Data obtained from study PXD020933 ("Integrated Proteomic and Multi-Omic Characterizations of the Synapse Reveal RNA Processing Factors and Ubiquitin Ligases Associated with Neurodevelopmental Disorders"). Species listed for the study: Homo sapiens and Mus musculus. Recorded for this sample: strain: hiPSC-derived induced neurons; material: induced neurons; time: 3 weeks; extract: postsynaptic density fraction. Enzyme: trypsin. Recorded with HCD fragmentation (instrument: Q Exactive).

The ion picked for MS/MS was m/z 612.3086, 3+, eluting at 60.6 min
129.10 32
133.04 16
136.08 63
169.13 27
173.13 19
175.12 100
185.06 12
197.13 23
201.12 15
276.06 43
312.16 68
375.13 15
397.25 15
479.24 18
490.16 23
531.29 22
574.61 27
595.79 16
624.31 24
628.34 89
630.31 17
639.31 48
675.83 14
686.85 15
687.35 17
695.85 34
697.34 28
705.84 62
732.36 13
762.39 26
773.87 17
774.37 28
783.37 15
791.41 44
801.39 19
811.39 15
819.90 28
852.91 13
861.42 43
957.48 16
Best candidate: no peptide assigned